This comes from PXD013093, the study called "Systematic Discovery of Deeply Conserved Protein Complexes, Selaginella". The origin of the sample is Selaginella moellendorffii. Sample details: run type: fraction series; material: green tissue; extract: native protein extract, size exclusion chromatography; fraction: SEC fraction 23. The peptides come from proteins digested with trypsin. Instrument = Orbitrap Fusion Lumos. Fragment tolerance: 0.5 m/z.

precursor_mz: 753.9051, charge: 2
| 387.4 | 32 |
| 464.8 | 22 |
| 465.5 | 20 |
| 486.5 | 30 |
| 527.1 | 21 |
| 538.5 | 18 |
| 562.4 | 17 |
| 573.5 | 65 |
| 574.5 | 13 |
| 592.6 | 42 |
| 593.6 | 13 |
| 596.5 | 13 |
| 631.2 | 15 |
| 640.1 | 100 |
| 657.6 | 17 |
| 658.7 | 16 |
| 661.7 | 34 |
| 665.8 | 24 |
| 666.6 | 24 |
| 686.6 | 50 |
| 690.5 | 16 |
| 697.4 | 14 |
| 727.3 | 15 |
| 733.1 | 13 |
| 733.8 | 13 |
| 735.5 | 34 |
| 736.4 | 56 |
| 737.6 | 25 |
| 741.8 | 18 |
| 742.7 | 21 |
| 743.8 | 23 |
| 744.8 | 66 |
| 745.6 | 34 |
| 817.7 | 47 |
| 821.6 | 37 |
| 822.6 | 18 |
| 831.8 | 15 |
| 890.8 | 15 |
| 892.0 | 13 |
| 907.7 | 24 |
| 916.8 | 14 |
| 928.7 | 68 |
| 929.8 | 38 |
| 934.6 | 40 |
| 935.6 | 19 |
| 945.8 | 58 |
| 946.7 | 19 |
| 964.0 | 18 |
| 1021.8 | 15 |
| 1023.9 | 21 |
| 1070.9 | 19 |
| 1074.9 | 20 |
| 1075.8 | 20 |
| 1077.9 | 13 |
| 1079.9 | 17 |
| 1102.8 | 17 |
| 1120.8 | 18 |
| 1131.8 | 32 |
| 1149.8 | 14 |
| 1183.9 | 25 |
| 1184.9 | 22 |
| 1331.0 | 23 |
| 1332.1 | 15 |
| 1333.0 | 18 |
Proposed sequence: IDFGEQMLSVVIR [0.99]
Modified residues: none | Chemical formula: C67H111N17O20S | Share of listed intensity explained: 43% | Bonds covered: 10 of 12 | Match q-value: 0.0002 | Order taken from the database: I1-D2, V11-I12
Identified fragments: 387.4 y3; 486.5 y4; 562.4 b5; 573.5 y5; 574.5 y5 iso1; 640.1 y11^2; 686.6 y6; 690.5 b6; 744.8 precursor-H2O^2; 817.7 y7; 821.6 b7; 822.6 b7 iso1; 934.6 b8; 935.6 b8 iso1; 945.8 y8; 946.7 y8 iso1; 1021.8 b9; 1074.9 y9; 1120.8 b10; 1131.8 y10; 1333.0 b12